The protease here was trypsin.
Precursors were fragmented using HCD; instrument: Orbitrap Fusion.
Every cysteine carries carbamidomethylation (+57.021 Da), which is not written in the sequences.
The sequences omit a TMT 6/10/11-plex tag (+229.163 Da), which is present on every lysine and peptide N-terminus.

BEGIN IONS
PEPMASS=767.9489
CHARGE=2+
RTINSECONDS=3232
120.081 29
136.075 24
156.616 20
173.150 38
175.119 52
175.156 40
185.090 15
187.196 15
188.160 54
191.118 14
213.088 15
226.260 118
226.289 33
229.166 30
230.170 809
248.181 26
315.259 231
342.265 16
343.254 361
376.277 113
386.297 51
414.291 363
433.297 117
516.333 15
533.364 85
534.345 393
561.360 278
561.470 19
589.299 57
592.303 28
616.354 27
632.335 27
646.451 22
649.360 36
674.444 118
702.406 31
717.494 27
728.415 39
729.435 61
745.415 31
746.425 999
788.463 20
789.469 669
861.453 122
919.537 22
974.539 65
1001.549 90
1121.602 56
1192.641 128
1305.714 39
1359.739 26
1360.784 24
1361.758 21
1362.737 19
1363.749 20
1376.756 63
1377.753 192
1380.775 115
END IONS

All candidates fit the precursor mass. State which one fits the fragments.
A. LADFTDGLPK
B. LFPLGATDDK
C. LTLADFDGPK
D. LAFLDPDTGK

The answer is D, LAFLDPDTGK.

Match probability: 99%
What each peak is: imm(F) at 120.08, int(DP) at 213.09, tag ion at 230.17, a1+ at 315.26, b1+ at 343.25, y1+ at 376.28, a2+ at 386.30, b2+ at 414.29, y2+ at 433.30, y3-H2O+ at 516.33, a3+ at 533.36, y3+ at 534.35, b3+ at 561.36, a4+ at 646.45, b4+ at 674.44, y5-H2O+ at 728.42, y5+ at 746.43, b5+ at 789.47, y6+ at 861.45, y7+ at 974.54, b7+ at 1001.55, y8+ at 1121.60, y9+ at 1192.64